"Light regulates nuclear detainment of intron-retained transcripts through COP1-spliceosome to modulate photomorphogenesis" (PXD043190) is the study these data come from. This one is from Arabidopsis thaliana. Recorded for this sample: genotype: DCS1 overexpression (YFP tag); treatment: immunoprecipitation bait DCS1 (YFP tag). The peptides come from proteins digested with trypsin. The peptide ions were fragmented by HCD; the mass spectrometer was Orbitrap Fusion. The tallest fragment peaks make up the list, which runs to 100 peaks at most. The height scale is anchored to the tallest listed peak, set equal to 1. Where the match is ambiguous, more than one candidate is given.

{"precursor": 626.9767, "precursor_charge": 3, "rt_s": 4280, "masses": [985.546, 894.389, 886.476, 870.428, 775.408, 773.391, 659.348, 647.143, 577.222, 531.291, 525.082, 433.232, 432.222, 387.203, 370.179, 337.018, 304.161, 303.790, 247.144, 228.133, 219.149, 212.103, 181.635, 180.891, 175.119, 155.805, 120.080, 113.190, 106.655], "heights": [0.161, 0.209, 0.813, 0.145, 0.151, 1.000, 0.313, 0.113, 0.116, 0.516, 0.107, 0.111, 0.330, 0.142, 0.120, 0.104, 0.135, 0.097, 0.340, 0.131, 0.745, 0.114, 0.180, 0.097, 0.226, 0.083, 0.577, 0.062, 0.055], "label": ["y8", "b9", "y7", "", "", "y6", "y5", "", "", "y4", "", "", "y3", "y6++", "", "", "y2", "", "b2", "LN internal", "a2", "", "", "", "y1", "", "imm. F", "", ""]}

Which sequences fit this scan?
  FVASASDSEVLNQVQER: 0.99

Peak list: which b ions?
b2 and b9.

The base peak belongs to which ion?
m/z 773.391 = y6; the last 6 residues (NQVQER), charge 1+.

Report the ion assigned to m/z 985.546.
m/z 985.546 = y8; the last 8 residues (VLNQVQER), charge 1+.

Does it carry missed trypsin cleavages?
No site was missed.